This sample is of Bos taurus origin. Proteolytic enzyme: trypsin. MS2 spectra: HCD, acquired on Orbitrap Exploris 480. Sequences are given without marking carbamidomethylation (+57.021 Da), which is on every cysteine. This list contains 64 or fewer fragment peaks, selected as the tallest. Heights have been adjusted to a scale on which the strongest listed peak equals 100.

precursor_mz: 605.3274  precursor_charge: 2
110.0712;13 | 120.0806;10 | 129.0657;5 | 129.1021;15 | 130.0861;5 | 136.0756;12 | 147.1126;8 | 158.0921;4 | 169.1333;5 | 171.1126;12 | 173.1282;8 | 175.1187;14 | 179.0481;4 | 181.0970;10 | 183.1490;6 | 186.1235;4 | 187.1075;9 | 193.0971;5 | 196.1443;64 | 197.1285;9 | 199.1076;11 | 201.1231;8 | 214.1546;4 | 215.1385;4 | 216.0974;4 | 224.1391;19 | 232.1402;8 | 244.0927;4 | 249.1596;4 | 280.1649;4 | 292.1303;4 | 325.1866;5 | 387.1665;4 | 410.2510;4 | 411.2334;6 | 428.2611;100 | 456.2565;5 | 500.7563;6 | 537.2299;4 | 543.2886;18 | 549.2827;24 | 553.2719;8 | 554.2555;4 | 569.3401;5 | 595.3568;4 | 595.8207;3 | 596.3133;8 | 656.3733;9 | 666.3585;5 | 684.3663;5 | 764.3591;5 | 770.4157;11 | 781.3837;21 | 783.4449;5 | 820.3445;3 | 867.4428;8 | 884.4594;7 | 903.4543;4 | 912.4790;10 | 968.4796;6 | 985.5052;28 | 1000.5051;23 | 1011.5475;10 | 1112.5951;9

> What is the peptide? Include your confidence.
PTVEVDLHTAK - 99%

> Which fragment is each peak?
147.1126 -> y1 | 456.2565 -> y4 | 569.3401 -> y5 | 684.3663 -> y6 | 912.4790 -> y8 | 1011.5475 -> y9 | 1112.5951 -> y10 | 199.1076 -> b2 | 129.1021 -> y1-H2O | 130.0861 -> y1-NH3 | 201.1231 -> y2-NH3 | 666.3585 -> y6-H2O | 181.0970 -> b2-H2O | 280.1649 -> b3-H2O | 171.1126 -> a2 | 110.0712 -> imm(H)

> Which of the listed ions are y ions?
y1, y4, y5, y6, y8, y9 and y10.

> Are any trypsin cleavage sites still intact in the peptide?
No missed sites.

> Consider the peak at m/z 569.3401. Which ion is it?
The ion y5 gives the peak at m/z 569.3401; it corresponds to the last 5 residues (LHTAK), charge 1+.